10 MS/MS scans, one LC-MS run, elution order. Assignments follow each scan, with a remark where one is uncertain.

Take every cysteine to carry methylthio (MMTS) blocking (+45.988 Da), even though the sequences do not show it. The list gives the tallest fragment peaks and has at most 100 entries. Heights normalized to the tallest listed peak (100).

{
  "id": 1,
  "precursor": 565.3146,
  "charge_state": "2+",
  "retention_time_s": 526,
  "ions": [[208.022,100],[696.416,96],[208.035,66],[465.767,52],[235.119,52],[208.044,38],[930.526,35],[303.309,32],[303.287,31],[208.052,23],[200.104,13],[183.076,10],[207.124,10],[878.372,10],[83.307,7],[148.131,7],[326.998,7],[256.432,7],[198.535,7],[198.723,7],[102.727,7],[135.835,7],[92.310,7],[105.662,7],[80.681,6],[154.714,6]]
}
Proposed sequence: no peptide assigned

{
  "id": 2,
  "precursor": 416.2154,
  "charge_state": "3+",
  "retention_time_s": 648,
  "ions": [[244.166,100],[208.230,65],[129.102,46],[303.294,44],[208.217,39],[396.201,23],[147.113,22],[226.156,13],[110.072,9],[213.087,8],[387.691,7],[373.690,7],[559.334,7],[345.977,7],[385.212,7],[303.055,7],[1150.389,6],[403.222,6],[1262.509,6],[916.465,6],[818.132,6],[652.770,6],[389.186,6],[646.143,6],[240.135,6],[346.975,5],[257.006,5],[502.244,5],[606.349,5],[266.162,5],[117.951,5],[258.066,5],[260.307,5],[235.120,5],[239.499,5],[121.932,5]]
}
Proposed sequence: KHHPYQPDPK [90%]
Monoisotopic mass: 1245.6255 Da; Cleavages seen: 5 of 9; Source protein: E3 SUMO-protein ligase CBX4 (Cbx4, O55187); Location: 158-167; Taxon: Mus musculus
Fragment annotation: immonium H 110.072, y1-H2O+ 129.102, y1+ 147.113, y2-H2O+ 226.156, y2+ 244.166, b2+ 266.162, b3-H2O+ 385.212, b6-NH3++ 387.691, int(PYQ) 389.186, b6++ 396.201, b3+ 403.222, b8++ 502.244

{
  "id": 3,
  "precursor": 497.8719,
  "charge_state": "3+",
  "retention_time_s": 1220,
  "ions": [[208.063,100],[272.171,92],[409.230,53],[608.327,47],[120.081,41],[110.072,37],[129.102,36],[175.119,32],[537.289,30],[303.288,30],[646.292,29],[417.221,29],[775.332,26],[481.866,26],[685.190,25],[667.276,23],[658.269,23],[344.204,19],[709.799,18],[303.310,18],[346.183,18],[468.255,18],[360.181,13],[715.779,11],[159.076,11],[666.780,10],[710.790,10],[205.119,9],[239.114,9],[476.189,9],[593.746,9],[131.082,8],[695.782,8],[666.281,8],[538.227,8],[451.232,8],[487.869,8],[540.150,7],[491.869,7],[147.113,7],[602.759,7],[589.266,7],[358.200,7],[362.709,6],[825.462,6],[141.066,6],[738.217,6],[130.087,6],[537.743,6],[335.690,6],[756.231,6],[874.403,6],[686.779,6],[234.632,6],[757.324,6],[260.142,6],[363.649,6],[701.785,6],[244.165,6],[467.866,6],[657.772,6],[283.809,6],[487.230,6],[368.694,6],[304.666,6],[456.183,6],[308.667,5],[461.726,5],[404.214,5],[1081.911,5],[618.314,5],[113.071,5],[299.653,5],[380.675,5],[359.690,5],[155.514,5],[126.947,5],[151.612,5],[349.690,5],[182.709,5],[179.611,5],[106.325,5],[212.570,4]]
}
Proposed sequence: no peptide assigned
A peptide near this m/z would explain some peaks: KTTHFVEGGDAGNR (3+), giving y1+ 175.119, y3+ 346.183, y4+ 417.221, b4+ 468.255, y6+ 589.266, y7+ 646.292, y8+ 775.332, y9+ 874.403

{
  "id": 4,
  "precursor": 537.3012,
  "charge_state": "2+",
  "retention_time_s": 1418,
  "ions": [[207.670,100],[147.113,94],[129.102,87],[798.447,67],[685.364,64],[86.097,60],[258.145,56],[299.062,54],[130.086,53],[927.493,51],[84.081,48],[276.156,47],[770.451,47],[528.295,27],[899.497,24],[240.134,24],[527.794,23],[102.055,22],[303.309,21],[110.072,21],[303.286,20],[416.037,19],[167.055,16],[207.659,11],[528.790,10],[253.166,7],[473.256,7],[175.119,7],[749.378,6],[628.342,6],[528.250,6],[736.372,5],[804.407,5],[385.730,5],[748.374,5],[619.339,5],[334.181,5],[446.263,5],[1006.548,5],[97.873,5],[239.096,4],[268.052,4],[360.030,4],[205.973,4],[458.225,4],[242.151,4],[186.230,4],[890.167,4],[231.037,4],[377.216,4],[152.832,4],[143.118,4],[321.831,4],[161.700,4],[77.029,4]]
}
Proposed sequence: LRETQGIEK [80%]; else something else [20%]
Fragment annotation: immonium K-NH3 84.081, immonium L/I 86.097, immonium E 102.055, y1-H2O+ 129.102, y1-NH3+ 130.086, y1+ 147.113, b2-NH3+ 253.166, y2-H2O+ 258.145, y2+ 276.156, b6-H2O++ 334.181, y4+ 446.263, parent-H2O++ 528.295, parent-NH3++ 528.790, b5+ 628.342, b6+ 685.364, a7+ 770.451, b7+ 798.447, y7+ 804.407, a8+ 899.497, b8+ 927.493

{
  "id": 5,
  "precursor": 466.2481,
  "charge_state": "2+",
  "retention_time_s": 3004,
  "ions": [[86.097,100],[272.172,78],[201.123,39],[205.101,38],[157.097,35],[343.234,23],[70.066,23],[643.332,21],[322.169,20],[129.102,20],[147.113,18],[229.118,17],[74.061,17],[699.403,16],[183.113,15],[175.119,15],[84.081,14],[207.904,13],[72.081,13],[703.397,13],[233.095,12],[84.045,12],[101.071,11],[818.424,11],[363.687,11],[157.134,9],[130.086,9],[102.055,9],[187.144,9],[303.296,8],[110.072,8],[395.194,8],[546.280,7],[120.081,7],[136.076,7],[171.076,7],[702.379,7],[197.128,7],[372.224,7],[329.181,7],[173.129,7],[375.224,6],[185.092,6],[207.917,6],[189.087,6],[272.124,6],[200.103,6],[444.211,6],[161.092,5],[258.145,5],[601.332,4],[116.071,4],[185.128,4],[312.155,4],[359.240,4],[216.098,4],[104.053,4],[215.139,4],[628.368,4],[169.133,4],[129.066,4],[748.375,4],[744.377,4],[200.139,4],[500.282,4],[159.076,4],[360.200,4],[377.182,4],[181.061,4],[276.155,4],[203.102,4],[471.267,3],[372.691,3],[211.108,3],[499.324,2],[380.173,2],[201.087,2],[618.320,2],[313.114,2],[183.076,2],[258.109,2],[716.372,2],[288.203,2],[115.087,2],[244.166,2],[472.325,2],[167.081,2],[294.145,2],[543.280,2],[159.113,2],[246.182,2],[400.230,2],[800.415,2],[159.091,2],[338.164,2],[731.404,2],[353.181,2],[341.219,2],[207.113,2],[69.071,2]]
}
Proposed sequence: TMAEGVPVK [85%]; else something else [15%]
Monoisotopic mass: 930.4845 Da; Cleavages seen: 6 of 8
Fragment annotation: immonium P 70.066, immonium V 72.081, a1+ 74.061, immonium E-H2O 84.045, immonium K-NH3 84.081, immonium E 102.055, immonium M 104.053, y1-H2O+ 129.102, y1-NH3+ 130.086, y1+ 147.113, a2+ 205.101, b2+ 233.095, y2+ 246.182, y3+ 343.234, y5+ 499.324, y6+ 628.368, y7+ 699.403

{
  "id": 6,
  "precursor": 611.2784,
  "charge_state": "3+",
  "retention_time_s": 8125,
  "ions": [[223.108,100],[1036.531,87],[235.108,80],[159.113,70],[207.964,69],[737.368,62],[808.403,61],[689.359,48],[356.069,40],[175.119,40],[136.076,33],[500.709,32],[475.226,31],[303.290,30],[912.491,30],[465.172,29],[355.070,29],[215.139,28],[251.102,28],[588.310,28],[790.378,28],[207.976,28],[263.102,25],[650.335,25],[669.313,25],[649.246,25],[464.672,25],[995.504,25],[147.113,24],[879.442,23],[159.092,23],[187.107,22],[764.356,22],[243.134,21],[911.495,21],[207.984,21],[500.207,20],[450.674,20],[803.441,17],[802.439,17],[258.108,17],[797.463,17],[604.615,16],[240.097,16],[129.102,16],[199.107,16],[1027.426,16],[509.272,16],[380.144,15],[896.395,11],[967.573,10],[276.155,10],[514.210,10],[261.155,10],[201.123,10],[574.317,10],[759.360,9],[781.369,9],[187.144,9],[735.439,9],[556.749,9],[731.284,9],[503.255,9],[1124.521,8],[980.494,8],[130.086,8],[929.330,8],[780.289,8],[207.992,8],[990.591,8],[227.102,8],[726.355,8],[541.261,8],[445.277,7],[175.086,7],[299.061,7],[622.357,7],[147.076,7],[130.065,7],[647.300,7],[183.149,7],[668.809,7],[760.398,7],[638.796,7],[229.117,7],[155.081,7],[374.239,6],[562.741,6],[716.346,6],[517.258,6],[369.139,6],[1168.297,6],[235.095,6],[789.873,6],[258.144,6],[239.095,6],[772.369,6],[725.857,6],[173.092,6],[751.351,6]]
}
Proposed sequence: unassigned

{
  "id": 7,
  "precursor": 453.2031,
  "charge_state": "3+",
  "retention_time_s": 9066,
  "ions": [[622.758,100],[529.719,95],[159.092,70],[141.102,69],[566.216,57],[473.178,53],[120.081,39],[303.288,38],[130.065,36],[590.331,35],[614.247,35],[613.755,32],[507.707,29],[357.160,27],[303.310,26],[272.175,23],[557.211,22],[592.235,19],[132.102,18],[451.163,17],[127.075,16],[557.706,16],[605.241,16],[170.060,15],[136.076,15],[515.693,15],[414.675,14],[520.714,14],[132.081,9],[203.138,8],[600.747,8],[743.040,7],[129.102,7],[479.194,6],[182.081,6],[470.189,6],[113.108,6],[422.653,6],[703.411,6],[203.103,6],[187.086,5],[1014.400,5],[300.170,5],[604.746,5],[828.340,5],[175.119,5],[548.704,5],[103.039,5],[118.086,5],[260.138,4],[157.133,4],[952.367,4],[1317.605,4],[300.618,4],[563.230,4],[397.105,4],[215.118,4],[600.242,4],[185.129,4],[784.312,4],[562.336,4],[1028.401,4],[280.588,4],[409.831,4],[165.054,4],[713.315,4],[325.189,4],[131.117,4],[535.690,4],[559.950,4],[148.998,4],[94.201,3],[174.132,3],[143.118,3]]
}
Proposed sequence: no peptide assigned

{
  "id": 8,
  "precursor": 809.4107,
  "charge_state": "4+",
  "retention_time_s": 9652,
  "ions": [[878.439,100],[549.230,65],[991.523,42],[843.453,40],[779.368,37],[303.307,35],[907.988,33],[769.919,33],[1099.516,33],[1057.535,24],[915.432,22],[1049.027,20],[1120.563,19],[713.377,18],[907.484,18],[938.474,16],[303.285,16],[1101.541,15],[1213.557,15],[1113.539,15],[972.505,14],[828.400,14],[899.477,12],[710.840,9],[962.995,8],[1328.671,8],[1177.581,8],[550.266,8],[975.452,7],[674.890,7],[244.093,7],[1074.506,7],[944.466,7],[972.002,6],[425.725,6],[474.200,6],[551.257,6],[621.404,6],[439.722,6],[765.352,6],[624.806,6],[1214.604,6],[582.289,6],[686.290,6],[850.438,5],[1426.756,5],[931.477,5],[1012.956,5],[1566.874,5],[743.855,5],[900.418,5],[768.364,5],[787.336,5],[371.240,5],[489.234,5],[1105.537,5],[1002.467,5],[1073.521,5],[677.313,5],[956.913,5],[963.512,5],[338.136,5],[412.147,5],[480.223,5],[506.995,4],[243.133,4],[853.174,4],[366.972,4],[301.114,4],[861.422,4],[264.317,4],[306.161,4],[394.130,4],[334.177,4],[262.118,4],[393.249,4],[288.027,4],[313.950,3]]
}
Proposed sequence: not identified

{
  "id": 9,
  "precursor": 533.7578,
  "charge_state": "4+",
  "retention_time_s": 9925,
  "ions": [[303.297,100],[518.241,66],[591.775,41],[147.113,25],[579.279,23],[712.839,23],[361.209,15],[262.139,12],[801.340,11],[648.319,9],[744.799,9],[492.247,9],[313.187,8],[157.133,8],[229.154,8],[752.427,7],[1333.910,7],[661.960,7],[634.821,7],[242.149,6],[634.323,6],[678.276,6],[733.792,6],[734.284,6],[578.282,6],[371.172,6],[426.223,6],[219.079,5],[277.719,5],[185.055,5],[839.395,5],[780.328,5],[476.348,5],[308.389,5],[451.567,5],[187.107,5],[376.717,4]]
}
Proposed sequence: no peptide assigned

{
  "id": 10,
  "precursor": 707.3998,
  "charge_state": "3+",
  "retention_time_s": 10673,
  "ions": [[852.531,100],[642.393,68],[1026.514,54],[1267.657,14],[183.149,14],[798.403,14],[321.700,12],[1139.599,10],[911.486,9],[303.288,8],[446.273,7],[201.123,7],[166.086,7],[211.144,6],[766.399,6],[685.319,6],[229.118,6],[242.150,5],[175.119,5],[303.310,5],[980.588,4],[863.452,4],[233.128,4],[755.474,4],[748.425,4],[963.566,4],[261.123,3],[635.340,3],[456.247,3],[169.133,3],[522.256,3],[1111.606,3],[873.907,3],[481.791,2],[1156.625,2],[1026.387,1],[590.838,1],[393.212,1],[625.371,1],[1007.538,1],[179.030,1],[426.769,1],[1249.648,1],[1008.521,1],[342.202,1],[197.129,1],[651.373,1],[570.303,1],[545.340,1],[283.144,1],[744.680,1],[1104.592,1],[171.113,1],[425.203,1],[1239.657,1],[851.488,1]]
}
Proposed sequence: unassigned

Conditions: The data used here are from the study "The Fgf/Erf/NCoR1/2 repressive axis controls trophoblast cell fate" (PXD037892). Organism: Mus musculus. The study asks how Fgf/Erk signalling inhibition in mouse trophoblast stem cells turns the repressor Erf into a partner of the NCoR1/2 co-repressor complex to drive differentiation. Flag-tagged Erf or Tbl1x was pulled down from nuclear extracts of PD0325901-treated cells and interactors were identified by mass spectrometry. These two runs are Tbl1x-3xFlag pull-downs after PD treatment. Anti-FLAG M2 co-immunoprecipitation from nuclear extracts of Tbl1x-3xFlag trophoblast stem cells; on-bead trypsin/LysC digestion; nano RSLC coupled to Orbitrap Fusion Lumos or Q Exactive HF. Experimental condition: strain: TSGFP trophoblast stem cell line; material: trophoblast stem cells; genotype: Tbl1x-3xFlag overexpression; treatment: PD0325901; dose: 3 µM; extract: anti-FLAG co-immunoprecipitation of nuclear extract, on-bead digest; method: Q Exactive HF. Digestion: trypsin. Fragmentation type: HCD.